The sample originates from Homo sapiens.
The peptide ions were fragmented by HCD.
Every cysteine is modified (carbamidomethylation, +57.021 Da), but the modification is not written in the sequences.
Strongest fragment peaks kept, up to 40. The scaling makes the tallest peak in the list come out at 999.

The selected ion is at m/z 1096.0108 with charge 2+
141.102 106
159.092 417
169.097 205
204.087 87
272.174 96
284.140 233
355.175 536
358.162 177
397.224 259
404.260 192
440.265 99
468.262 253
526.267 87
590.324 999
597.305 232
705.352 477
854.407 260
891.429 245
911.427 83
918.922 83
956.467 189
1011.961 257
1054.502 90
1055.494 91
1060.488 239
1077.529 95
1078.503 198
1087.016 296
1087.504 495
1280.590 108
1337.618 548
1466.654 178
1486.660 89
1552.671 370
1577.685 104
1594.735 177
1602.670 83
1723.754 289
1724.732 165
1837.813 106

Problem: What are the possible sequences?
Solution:
1. APWIEQEGPEYWDGETRK [high, 99%]

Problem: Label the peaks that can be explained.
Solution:
141.102  a2
159.092  Imm-W
169.097  b2
284.140  PW internal
355.175  b3
397.224  PWI internal
404.260  y3
440.265  a4
468.262  b4
526.267  PWIE internal
590.324  y5
597.305  b5
705.352  y6
854.407  b7
891.429  y7
911.427  b8
918.922  y15 2+
1011.961  y16 2+
1054.502  y8
1060.488  y17 2+
1087.016  parent-H2O 2+
1087.504  parent-NH3 2+
1280.590  y10
1337.618  y11
1466.654  y12
1486.660  b12
1577.685  y13-NH3
1723.754  y14

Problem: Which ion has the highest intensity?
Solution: The peak at m/z 590.324 comes from y5, that is, the last 5 residues (GETRK), charge 1+.